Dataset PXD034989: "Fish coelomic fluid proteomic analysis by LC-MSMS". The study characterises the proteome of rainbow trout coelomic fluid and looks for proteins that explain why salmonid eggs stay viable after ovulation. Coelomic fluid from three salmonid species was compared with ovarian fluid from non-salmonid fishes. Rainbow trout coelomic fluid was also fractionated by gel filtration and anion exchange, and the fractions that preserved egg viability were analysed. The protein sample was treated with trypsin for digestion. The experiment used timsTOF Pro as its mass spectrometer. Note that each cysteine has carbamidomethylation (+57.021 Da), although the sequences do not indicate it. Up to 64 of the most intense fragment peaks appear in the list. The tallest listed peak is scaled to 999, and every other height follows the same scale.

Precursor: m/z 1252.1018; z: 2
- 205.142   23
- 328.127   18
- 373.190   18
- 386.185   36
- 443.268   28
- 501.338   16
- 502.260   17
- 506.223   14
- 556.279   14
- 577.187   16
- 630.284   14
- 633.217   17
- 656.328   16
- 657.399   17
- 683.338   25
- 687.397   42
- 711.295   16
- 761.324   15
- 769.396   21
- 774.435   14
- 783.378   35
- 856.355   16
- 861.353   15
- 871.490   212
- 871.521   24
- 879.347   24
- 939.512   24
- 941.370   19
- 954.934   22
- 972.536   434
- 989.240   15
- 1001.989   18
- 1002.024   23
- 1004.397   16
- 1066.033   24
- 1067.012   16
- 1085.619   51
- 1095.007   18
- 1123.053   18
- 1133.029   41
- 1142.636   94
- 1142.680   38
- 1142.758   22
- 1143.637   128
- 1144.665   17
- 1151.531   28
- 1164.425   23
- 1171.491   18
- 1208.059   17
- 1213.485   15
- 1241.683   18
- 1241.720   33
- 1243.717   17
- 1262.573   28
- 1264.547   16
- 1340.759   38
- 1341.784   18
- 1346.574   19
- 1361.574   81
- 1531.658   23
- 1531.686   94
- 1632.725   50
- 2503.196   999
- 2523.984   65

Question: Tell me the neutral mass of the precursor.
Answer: With 1.00728 as the proton mass, (m/z − 1.00728) × 2 = 2502.189 Da.

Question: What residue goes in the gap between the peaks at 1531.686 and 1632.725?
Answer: Peak-to-peak difference 101.039; matches threonine (T), residue mass 101.048.

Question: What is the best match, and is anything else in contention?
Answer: {"MIQEQEDECVVGITPSADAIIGK": "almost certain, 99%"}

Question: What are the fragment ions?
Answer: y5 (501.338), y7 (687.397), y8 (774.435), y9 (871.490), y10 (972.536), y11 (1085.619), y12 (1142.636), y13 (1241.720), y14 (1340.759), y20^2 (1066.033), b3 (373.190), b5 (630.284), b11 (1361.574), b13 (1531.686), b14 (1632.725), b7-H2O (856.355), precursor (2503.196), y12+i (1143.637)

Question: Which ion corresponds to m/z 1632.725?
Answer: m/z 1632.725, ion b14, the first 14 residues (MIQEQEDECVVGIT), charge 1+.

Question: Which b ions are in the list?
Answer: b3, b5, b11, b13 and b14.